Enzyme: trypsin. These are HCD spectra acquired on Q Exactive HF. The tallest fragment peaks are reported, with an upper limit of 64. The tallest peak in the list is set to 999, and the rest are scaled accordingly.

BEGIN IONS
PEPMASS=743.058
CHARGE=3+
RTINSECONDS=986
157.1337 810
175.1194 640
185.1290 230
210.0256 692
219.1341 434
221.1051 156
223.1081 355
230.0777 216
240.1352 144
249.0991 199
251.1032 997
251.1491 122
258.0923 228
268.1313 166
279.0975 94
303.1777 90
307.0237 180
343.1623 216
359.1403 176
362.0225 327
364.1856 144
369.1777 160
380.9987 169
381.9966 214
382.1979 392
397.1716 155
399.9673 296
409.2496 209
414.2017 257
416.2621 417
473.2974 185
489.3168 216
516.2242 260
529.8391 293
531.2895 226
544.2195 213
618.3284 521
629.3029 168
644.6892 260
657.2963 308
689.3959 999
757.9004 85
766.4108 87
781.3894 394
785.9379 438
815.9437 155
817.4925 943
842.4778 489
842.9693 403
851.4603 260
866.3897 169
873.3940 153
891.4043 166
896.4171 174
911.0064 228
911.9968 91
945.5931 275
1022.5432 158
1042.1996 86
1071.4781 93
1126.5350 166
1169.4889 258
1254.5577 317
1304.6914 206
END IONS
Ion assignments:
175.1194 → y1
251.1032 → a2
279.0975 → b2
409.2496 → y7²⁺
473.2974 → y8²⁺
489.3168 → y4
516.2242 → a4
529.8391 → y9²⁺
544.2195 → b4
629.3029 → a5
657.2963 → b5
689.3959 → y6
785.9379 → y13²⁺
817.4925 → y7
842.4778 → y14²⁺
873.3940 → b7-H2O
891.4043 → b7
911.0064 → y15²⁺
945.5931 → y8
1169.4889 → b9
Putative IDs:
#1 YDQHLSFYDLKKAESVKR	very high, 99%
Chemical formula: C101H155N27O30
Explained intensity: 41%
Neutral mass: 2226.152 Da
Residues the ladder does not order: Y1-D2, S6-F7, Y8-D9, A13-E14, S15-K17